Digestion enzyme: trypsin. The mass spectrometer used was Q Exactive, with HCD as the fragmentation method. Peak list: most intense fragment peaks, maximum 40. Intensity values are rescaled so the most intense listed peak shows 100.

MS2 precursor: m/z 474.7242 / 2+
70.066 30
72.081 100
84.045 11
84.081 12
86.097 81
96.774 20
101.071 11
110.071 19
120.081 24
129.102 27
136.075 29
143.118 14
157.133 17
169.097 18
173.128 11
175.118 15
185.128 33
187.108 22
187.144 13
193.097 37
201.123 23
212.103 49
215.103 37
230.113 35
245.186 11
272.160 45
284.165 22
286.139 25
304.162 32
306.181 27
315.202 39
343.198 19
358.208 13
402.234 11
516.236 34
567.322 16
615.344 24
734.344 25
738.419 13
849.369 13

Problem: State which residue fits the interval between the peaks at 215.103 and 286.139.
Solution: Between the peaks lies a gap of 71.036, matching alanine (A), for which the residue mass is 71.037.

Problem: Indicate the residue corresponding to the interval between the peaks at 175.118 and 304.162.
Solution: Gap 129.044: glutamate (E), residue mass 129.043.

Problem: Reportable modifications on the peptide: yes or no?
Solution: No modifications to list.

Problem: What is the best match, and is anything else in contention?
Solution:
1. VDAFPDER - secure

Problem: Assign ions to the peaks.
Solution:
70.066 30 immonium P
72.081 100 immonium V
84.045 11 immonium E-18
84.081 12 unassigned
86.097 81 unassigned
96.774 20 unassigned
101.071 11 unassigned
110.071 19 unassigned
120.081 24 immonium F
129.102 27 unassigned
136.075 29 unassigned
143.118 14 unassigned
157.133 17 unassigned
169.097 18 unassigned
173.128 11 unassigned
175.118 15 y(1)
185.128 33 unassigned
187.108 22 a(2)
187.144 13 unassigned
193.097 37 unassigned
201.123 23 unassigned
212.103 49 unassigned
215.103 37 b(2)
230.113 35 unassigned
245.186 11 unassigned
272.160 45 unassigned
284.165 22 unassigned
286.139 25 b(3)
304.162 32 y(2)
306.181 27 unassigned
315.202 39 unassigned
343.198 19 unassigned
358.208 13 unassigned
402.234 11 unassigned
516.236 34 y(4)
567.322 16 unassigned
615.344 24 unassigned
734.344 25 y(6)
738.419 13 unassigned
849.369 13 y(7)

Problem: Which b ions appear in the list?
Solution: b2 and b3.

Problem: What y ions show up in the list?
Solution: y1, y2, y4, y6 and y7.

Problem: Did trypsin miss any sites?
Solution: Missed cleavages: none.

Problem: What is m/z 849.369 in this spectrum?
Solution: The peak at m/z 849.369 belongs to y(7), i.e. the last 7 residues (DAFPDER), charge 1+.